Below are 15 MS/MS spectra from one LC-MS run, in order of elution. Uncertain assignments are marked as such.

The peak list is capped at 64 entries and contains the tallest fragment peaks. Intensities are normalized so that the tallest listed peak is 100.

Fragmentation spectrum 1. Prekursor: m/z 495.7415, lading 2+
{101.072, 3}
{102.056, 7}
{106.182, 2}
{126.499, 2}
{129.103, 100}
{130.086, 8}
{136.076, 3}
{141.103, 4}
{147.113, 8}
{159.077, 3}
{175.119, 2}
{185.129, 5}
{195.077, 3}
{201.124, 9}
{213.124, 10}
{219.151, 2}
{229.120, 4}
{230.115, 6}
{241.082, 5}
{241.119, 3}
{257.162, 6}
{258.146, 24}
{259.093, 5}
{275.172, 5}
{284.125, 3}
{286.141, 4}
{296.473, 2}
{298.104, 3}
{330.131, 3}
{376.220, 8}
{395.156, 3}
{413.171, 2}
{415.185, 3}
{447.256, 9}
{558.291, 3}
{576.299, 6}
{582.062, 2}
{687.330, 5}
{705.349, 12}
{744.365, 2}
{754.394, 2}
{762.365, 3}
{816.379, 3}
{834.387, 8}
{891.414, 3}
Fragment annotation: y1+ +K = 147.11, y2+ +Q = 275.17, y3+ +T = 376.22, y4+ +A = 447.26, y5+ +E = 576.30, y6+ +E = 705.35, y7+ +E = 834.39, b2+ +(+57.02)-VE = 286.14, b3+ +E = 415.19, y1-NH3+ = 130.09, y2-H2O+ = 257.16, y5-H2O+ = 558.29, y6-H2O+ = 687.33, y7-H2O+ = 816.38, a1+ = 129.10, a2+ = 258.15, internal TQ = 230.12, internal EE-H2O = 241.08, internal EE = 259.09, internal EEA = 330.13, immonium Q = 101.07, immonium E = 102.06
Hits:
#1 (+57.02)-VEEEATQK [75%]

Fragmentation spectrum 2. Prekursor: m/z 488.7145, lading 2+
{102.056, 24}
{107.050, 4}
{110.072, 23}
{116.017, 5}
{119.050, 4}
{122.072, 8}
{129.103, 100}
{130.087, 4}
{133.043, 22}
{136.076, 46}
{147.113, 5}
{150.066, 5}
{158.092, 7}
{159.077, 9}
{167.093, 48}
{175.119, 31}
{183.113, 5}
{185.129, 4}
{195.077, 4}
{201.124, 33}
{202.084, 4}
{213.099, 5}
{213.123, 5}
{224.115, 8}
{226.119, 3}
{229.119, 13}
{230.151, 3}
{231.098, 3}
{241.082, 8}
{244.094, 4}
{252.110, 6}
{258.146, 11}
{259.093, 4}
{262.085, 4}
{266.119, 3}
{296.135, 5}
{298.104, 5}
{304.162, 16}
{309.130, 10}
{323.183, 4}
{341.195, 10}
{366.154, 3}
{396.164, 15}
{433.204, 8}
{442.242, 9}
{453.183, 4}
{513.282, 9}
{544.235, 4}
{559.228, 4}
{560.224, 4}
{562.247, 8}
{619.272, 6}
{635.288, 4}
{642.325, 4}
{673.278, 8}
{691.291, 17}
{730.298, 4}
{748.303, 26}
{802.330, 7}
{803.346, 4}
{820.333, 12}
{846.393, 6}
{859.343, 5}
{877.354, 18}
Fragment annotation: y1+ +R = 175.12, y2+ +E = 304.16, y3+ +E = 433.20, y4+ +E = 562.25, y6+ +EE(+57.02) = 877.35, b2+ +VE = 229.12, y1-NH3+ = 158.09, y4-H2O+ = 544.24, y5-H2O+ = 730.30, y6-H2O+ = 859.34, a2+ = 201.12, immonium E = 102.06
Hits:
#1 VEE(+57.02)EEER [45%]
#2 VEEE(+57.02)EER [25%]
The site of the modification is ambiguous.

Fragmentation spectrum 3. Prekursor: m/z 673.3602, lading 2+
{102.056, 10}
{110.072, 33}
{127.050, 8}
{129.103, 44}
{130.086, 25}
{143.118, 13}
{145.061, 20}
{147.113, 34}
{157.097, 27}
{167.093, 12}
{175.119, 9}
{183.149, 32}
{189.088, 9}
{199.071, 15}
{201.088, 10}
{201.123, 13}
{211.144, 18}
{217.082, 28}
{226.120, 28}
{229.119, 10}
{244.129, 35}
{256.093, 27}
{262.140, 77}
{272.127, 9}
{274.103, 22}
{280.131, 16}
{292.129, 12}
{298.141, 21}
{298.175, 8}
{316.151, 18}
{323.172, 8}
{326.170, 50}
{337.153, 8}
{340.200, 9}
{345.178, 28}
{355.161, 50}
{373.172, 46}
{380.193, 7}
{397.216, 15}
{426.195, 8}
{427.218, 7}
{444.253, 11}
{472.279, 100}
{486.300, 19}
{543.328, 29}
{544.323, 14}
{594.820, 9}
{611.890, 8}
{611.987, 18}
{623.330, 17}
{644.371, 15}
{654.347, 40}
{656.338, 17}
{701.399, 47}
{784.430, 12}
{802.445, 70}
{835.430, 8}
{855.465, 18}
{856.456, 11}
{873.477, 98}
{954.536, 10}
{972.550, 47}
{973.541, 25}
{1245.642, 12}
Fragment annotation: y1+ +K = 147.11, y4+ +PNK = 486.30, y5+ +G = 543.33, y6+ +T = 644.37, y7+ +G = 701.40, y8+ +T = 802.45, y9+ +A = 873.48, y10+ +V = 972.55, y12++ +SE = 594.82, y13+ +G = 1245.64, y13++ = 623.33, b2+ +VG = 157.10, b3+ +S = 244.13, b4+ +E = 373.17, y1-NH3+ = 130.09, y8-H2O+ = 784.43, y9-H2O+ = 855.47, y9-NH3+ = 856.46, y10-H2O+ = 954.54, b3-H2O+ = 226.12, b4-H2O+ = 355.16, a2+ = 129.10, a4+ = 345.18, internal GS-H2O = 127.05, internal GS = 145.06, internal SE-CO = 189.09, internal SE-H2O = 199.07, internal EV-CO = 201.12, internal SE = 217.08, internal EV = 229.12, internal GSE-H2O = 256.09, internal GSE = 274.10, internal SEV-H2O = 298.14, internal SEV = 316.15, internal PNK = 340.20, immonium E = 102.06
Hits:
#1 VGSEVATGTGPNKK with an M+1 precursor [99%]
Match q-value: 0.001 | Order not shown by the fragments: P11-K13

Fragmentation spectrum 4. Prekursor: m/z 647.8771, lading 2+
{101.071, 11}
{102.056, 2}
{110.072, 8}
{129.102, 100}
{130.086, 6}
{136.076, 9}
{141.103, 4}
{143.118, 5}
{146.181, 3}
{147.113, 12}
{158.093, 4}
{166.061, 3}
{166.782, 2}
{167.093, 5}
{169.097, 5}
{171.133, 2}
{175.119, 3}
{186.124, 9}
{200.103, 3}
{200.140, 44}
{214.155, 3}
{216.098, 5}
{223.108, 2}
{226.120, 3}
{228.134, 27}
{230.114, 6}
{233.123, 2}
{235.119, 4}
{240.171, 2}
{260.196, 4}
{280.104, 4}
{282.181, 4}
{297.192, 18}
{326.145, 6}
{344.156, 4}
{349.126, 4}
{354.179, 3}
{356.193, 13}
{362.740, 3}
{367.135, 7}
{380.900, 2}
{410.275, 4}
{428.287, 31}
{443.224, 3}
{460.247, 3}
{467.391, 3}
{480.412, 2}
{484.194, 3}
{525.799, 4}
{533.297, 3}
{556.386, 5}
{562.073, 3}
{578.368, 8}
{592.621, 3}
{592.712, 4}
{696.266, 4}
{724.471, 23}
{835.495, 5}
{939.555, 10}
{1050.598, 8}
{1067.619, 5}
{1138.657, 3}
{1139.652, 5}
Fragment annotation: y1+ +K = 147.11, y2+ +L = 260.20, y4+ +PA = 428.29, y5+ +K = 556.39, y7+ +PA = 724.47, y7++ = 362.74, y9+ +SQ = 939.56, y10+ +Q = 1067.62, y11+ +A = 1138.66, b2+ +(+57.02)-VA = 228.13, b3+ +Q = 356.19, b4+ +S = 443.22, y1-NH3+ = 130.09, y4-H2O+ = 410.28, y8-NH3+ = 835.50, y10-NH3+ = 1050.60, y10-NH3++ = 525.80, a1+ = 129.10, a2+ = 200.14, internal PA-CO = 141.10, internal PA = 169.10, internal AQ = 200.10, internal QS = 216.10, internal QP = 226.12, internal PAL = 282.18, internal PAK = 297.19, internal QSQ-H2O = 326.15, internal QSQ = 344.16, internal PAKPAL = 578.37, immonium Q = 101.07
Hits:
#1 (+57.02)-VAQSQPAKPALK [90%]
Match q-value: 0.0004 | Order not shown by the fragments: P6-A7, P9-A10

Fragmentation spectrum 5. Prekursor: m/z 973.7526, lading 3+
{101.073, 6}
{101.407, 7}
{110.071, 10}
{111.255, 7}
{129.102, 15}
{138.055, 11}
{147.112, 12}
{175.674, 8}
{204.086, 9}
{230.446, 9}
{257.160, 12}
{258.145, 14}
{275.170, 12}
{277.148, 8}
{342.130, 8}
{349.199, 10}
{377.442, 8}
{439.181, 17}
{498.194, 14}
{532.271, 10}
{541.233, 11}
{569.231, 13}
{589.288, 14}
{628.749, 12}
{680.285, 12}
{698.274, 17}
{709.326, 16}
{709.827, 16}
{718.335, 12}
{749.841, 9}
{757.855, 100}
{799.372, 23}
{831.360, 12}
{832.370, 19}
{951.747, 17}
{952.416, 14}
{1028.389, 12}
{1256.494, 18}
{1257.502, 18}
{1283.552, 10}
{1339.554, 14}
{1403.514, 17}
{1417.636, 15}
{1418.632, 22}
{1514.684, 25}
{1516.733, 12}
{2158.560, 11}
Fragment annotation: y1+ +K = 147.11, y2+ +Q = 275.17, y5+ +AGE = 532.27, y6+ +G = 589.29, y7+ +E = 718.34, y13+ = 1417.64, y13++ = 709.33, y14+ +P = 1514.68, y14++ = 757.86, y15++ +M(+15.99) = 831.36, b5+ = 498.19, b6+ +A = 569.23, b7+ +E = 698.27, b10+ +SEN = 1028.39, b12+ +LD = 1256.49, b12++ = 628.75, b13+ +M(+15.99) = 1403.51, b24++ = 1257.50, y1-H2O+ = 129.10, y2-H2O+ = 257.16, y2-NH3+ = 258.15, y15-CH4SO++ = 799.37, a6+ = 541.23, p-CH4SO+++ = 951.75, internal PED = 342.13, internal PPED = 439.18, immonium H = 110.07, y13++ isotope = 709.83, y13+ isotope = 1418.63
Hits:
#1 GSSEHAESENLDM(+15.99)PPEDETKEGAGEQK with an M+2 precursor [99%]
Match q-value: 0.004 | Order not shown by the fragments: G1-H5, S8-N10, L11-D12, P15-K20, A23-G24

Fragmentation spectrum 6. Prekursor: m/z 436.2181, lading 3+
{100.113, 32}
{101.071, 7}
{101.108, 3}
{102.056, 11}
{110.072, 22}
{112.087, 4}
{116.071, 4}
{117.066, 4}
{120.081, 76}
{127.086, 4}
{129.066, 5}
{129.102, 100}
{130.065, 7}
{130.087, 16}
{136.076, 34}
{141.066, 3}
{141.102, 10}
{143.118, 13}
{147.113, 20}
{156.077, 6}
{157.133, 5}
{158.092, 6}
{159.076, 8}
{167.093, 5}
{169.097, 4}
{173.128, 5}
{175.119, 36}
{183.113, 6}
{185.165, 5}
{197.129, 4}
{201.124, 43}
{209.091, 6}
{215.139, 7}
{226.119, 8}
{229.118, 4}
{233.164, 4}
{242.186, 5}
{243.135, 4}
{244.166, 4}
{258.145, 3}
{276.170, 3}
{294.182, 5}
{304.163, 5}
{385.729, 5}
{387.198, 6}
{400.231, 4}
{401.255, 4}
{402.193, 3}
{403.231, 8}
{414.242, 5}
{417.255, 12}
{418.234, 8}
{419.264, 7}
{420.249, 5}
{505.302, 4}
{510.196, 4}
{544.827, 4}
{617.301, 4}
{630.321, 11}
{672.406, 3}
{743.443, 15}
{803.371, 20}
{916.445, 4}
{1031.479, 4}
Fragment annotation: y1+ +K = 147.11, y2+ +F = 294.18, y4+ +EH(+57.02) = 617.30, y6+ +GE = 803.37, y6++ = 402.19, y7+ +L = 916.45, y8+ +D = 1031.48, y9+++ +K = 387.20, b2+ +FK = 276.17, y1-H2O+ = 129.10, y1-NH3+ = 130.09, internal GEEH(+57.02) = 510.20, immonium K = 101.11, immonium E = 102.06, immonium H = 110.07, immonium F = 120.08
Hits:
#1 FKDLGEEH(+57.02)FK [45%]
#2 FKDLGEE(+57.02)HFK [25%]
The site of the modification is ambiguous.

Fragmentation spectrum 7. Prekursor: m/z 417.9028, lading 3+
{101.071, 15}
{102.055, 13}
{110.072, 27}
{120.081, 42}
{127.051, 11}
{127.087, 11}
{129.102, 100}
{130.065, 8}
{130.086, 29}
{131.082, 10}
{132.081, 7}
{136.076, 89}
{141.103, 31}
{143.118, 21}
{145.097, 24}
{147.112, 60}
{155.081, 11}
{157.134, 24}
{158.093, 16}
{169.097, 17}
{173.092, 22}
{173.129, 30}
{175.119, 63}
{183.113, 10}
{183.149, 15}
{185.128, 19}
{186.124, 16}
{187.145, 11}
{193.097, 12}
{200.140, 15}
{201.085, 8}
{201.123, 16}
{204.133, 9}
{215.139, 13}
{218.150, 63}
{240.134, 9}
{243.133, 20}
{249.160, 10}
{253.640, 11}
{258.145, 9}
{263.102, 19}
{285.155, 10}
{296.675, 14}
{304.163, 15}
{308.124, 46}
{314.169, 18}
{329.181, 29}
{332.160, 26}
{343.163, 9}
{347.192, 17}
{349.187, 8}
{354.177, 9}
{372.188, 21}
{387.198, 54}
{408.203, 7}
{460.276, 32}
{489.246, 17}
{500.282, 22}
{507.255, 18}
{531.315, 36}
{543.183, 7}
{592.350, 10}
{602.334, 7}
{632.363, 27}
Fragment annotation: y1+ +K = 147.11, y2+ +A = 218.15, y3+ +E = 347.19, y4+ +L = 460.28, y5+ +A = 531.32, y6+ +T = 632.36, b2+ +(+57.02)-YK = 349.19, b4+ +AS = 507.26, y1-H2O+ = 129.10, y1-NH3+ = 130.09, y2-H2O+ = 200.14, y2-NH3+ = 201.12, y3-H2O+ = 329.18, b2-NH3+ = 332.16, b4-H2O+ = 489.25, b5-H2O+ = 602.33, a1+ = 193.10, internal ALE = 314.17, immonium E = 102.06, immonium Y = 136.08
Hits:
#1 (+57.02)-YKASITALEAK [70%]

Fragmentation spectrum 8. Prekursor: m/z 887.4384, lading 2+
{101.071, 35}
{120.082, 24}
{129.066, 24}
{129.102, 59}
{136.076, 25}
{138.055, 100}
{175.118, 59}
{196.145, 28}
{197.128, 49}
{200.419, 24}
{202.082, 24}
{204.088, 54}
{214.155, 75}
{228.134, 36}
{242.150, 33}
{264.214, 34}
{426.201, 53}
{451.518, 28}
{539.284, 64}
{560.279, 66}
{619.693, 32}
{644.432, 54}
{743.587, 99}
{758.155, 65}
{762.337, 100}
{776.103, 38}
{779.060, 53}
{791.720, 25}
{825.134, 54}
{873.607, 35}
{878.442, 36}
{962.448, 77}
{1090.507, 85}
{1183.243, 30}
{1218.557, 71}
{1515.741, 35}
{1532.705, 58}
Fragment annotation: y1+ +R = 175.12, y4+ +AE(+57.02)Q = 560.28, y6+ +SD = 762.34, y8+ +SI = 962.45, y9+ +Q = 1090.51, y10+ +Q = 1218.56, y13+ +SNL = 1532.71, b2+ +QI = 242.15, b4-NH3+ = 426.20, b5-NH3+ = 539.28, a1+ = 101.07, a2+ = 214.16, p-H2O++ = 878.44, internal SN = 202.08, internal NL = 228.13
Hits:
#1 QISNLQQSISDAE(+57.02)QR [70%]

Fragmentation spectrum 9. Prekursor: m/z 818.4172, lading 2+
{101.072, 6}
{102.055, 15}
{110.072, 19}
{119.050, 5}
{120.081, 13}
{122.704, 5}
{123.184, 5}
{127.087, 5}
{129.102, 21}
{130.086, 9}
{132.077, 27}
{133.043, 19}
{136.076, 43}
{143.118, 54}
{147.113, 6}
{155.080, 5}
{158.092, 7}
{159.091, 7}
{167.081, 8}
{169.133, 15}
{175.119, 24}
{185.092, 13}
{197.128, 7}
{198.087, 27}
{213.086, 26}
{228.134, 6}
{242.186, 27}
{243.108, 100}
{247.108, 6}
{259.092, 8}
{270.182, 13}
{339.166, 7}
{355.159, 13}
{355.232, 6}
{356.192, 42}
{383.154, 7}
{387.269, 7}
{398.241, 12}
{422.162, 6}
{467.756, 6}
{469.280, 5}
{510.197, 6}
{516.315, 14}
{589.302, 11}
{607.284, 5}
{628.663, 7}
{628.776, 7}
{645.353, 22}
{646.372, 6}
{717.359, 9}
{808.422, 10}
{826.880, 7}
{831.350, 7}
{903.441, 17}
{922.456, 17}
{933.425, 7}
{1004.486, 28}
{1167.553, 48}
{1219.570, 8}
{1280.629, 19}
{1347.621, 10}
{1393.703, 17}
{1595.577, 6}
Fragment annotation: y1+ +R = 175.12, y6+ = 589.30, y7+ +Q = 717.36, y8+ +W = 903.44, y9+ +T = 1004.49, y10+ +Y = 1167.55, y11+ +I = 1280.63, y12+ +I = 1393.70, b2+ +(+57.02)-GQ = 243.11, b3+ +I = 356.19, b4+ +I = 469.28, y1-NH3+ = 158.09, b3-NH3+ = 339.17, internal QII = 355.23, immonium Q = 101.07, immonium Y = 136.08, immonium W = 159.09
Hits:
#1 (+57.02)-GQIIYTWQGANATR [70%]

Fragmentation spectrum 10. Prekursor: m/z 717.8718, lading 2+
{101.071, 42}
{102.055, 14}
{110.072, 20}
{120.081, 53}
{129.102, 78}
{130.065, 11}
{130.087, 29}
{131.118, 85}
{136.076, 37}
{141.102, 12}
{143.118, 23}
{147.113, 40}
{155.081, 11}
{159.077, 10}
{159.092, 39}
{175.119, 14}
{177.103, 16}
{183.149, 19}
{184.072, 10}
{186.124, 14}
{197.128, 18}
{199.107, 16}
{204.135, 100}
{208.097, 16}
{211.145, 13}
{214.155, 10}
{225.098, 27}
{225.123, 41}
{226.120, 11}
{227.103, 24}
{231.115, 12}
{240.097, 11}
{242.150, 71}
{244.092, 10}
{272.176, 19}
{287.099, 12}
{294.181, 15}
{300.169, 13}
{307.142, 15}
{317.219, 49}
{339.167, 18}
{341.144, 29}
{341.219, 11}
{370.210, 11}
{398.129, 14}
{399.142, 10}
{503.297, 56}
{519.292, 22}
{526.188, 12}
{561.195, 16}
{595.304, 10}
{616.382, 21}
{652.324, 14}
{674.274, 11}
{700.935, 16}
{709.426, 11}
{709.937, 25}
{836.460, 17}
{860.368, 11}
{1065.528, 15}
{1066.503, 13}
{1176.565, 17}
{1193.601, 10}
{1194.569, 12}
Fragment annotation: y1+ +K = 147.11, y2+ +G = 204.14, y3+ +I = 317.22, y4+ +W = 503.30, y5+ +I = 616.38, y7+ +GY = 836.46, y9+ +NN(+0.98) = 1065.53, y10+ +Q = 1193.60, b2+ +LQ = 242.15, b3+ +Q = 370.21, y1-H2O+ = 129.10, y1-NH3+ = 130.09, y2-H2O+ = 186.12, y10-NH3+ = 1176.57, b2-NH3+ = 225.12, a2+ = 214.16, internal NN(+0.98)G = 287.10, immonium Q = 101.07, immonium Y = 136.08, immonium W = 159.09
Hits:
#1 LQQNN(+0.98)GYIWIGK [85%]
#2 LQQN(+0.98)NGYIWIGK [10%]
The site of the modification is ambiguous.
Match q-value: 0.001 | Order not shown by the fragments: L1-Q2, N4-N5, G6-Y7

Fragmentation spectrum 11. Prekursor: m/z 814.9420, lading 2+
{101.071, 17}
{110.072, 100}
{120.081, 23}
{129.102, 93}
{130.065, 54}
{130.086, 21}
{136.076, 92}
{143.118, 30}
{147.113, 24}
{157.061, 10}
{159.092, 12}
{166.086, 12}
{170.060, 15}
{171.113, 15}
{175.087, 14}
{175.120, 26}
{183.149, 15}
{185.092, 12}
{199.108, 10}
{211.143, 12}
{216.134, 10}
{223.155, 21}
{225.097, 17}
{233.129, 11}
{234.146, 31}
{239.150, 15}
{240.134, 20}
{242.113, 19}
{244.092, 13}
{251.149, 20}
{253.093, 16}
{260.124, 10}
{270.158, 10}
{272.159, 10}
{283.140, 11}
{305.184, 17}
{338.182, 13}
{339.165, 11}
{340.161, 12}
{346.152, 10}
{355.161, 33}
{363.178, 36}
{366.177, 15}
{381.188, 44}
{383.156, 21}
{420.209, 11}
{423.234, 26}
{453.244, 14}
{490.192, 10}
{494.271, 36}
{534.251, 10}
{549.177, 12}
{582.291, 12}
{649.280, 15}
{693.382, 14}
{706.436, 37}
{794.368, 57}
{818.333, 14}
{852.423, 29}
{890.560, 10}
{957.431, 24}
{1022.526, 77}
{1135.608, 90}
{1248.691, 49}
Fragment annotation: y1+ +R = 175.12, y3+ +FT = 423.23, y7+ = 852.42, y9+ +GI = 1022.53, y10+ +L = 1135.61, y11+ +L = 1248.69, y12++ +H = 693.38, b3+ +(+57.02)-VSH = 381.19, b4+ +L = 494.27, b3-H2O+ = 363.18, a1+ = 129.10, a2+ = 216.13, internal LG-CO = 143.12, internal LG = 171.11, internal HL-CO = 223.16, internal SH = 225.10, internal HL = 251.15, internal SHL = 338.18, immonium H = 110.07, immonium F = 120.08
Hits:
#1 (+57.02)-VSHLLGINVTDFTR [50%]
#2 VSH(+57.02)LLGINVTDFTR [10%]
The site of the modification is ambiguous.

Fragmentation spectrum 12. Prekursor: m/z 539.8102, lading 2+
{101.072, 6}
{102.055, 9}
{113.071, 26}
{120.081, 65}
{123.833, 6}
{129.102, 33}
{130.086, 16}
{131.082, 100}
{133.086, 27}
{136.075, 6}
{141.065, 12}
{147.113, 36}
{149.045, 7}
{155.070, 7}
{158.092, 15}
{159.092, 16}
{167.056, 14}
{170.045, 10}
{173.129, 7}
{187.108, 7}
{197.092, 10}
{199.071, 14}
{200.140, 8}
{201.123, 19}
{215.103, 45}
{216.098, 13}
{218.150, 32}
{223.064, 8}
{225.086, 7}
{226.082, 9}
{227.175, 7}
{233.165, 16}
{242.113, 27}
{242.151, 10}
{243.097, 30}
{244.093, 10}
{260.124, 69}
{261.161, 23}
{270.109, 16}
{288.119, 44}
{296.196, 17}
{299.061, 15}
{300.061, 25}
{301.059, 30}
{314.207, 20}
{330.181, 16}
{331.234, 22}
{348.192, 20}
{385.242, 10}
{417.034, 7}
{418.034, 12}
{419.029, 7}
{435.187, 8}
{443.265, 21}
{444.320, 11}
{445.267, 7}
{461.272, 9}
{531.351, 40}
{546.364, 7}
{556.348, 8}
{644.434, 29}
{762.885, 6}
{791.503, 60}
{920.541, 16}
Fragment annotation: y1+ +K = 147.11, y2+ +A = 218.15, y3+ +L = 331.23, y4+ +L = 444.32, y5+ +S = 531.35, y6+ +L = 644.43, y7+ +F = 791.50, y8+ +E = 920.54, b2+ +(+57.02)-TE = 288.12, b3+ +F = 435.19, y1-H2O+ = 129.10, y1-NH3+ = 130.09, y2-H2O+ = 200.14, y2-NH3+ = 201.12, y3-NH3+ = 314.21, b2-H2O+ = 270.11, a1+ = 131.08, a2+ = 260.12, internal LL = 227.18, internal FL-CO = 233.17, internal FL = 261.16, internal FLS-H2O = 330.18, internal FLS = 348.19, internal SLLA = 385.24, internal FLSL = 461.27, immonium E = 102.06, immonium F = 120.08
Hits:
#1 (+57.02)-TEFLSLLAK [80%]
#2 TE(+57.02)FLSLLAK [5%]
The site of the modification is ambiguous.

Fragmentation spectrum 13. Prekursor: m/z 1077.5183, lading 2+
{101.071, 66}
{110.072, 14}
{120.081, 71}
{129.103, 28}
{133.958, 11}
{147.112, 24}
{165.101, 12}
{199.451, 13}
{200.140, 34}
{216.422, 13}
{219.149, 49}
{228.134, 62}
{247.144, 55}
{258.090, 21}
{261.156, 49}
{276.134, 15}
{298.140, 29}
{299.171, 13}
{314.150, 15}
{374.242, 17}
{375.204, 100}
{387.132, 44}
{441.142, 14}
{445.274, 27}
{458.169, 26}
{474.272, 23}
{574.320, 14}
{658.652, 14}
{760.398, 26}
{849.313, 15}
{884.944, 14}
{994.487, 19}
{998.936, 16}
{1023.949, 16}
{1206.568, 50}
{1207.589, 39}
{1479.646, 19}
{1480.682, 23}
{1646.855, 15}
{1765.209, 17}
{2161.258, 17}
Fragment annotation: y1+ +K = 147.11, y3+ +GG = 261.16, y4+ +L = 374.24, y5+ +A = 445.27, y6+ +E = 574.32, y7+ +W = 760.40, y9+ +SF = 994.49, y11+ +PD = 1206.57, y14+ +GSE = 1479.65, b2+ +FV = 247.14, b3+ +Q = 375.20, b4+ +V = 474.27, y1-H2O+ = 129.10, a2+ = 219.15, internal VQ-CO = 200.14, internal VQ = 228.13, internal QVA = 299.17, immonium Q = 101.07, immonium F = 120.08
Hits:
#1 FVQVAEGSEPDSFWEALGGK with an M+1 precursor [99%]
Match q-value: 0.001 | Order not shown by the fragments: F1-V2, A5-E6, G7-E9, P10-D11, S12-F13

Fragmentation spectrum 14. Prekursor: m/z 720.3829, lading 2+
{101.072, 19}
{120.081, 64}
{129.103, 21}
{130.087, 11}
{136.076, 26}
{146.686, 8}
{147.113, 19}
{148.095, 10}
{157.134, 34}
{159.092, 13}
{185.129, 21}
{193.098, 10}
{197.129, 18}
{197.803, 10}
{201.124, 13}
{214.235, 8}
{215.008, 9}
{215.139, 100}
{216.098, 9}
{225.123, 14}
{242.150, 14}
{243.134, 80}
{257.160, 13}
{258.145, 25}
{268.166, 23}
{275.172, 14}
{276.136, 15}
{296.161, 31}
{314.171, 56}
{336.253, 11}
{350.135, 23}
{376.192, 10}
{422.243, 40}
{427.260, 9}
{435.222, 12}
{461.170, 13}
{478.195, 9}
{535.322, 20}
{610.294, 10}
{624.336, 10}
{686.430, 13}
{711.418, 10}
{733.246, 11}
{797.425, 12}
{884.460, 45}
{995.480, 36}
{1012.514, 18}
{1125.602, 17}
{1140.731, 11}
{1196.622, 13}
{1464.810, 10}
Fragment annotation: y1+ +K = 147.11, y2+ +Q = 275.17, y3+ +F = 422.24, y4+ +I = 535.32, y6+ +FD = 797.43, y7+ +S = 884.46, y8+ +Q = 1012.51, y9+ +L = 1125.60, y10+ +A = 1196.62, b2+ +EL = 243.13, b3+ +A = 314.17, b4+ +L = 427.26, y1-H2O+ = 129.10, y1-NH3+ = 130.09, y2-H2O+ = 257.16, y2-NH3+ = 258.15, y8-NH3+ = 995.48, b2-H2O+ = 225.12, b3-H2O+ = 296.16, b6-H2O+ = 624.34, a2+ = 215.14, internal LA-CO = 157.13, internal LA = 185.13, internal QS = 216.10, internal LQ = 242.15, internal FQ = 276.14, internal SFD = 350.14, internal QSFD = 478.20, immonium Q = 101.07, immonium F = 120.08
Hits:
#1 ELALQSFDIFQK with an M+1 precursor [99%]
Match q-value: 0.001 | Order not shown by the fragments: E1-L2, F7-D8

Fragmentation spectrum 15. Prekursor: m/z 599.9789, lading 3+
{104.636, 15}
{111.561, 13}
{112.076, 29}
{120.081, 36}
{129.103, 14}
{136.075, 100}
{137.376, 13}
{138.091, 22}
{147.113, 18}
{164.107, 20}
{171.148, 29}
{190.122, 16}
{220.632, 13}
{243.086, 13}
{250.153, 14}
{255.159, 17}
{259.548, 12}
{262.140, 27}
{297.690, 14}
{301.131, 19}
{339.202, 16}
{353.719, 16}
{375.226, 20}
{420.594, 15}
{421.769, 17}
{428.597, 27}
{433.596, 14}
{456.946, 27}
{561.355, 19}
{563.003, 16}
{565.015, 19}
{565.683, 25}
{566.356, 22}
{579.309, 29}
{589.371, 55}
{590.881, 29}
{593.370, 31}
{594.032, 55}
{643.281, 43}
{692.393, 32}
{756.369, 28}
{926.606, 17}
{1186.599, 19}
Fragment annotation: y1+ +K = 147.11, y2+ +D = 262.14, y3+ +I = 375.23, y5+ +GF = 579.31, y6+ +I = 692.39, b2+ +HY = 301.13, b6+ = 643.28, b7+ +I = 756.37, y1-H2O+ = 129.10, immonium F = 120.08, immonium Y = 136.08
Hits:
#1 HYAGDVIYSVIGFIDK with an M+1 precursor [99%]
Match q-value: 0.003 | Order not shown by the fragments: H1-Y2, A3-V6, Y8-V10, G12-F13

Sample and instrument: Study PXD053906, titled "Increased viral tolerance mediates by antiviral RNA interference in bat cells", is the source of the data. Species sampled: Pteropus alecto. The study asks whether bat cells use antiviral RNA interference and how Dicer and pattern-recognition receptors such as RIG-I engage viral double-stranded RNA. Bat kidney cells (PaKi) were infected with Sindbis virus, and dsRNA-bound proteins were pulled down with the J2 anti-dsRNA antibody or control IgG, in triplicate, for proteomic comparison. Conditions of this sample: strain: PaKi (bat kidney cell line); material: cell lysate immunoprecipitate; treatment: Sindbis virus (SINV-GFP) infection; dose: MOI 0.5; time: 24 h post infection; extract: J2 anti-dsRNA antibody pull-down. Peptides were produced with trypsin as the protease. The peptide ions were fragmented by HCD; the mass spectrometer was Q Exactive HF.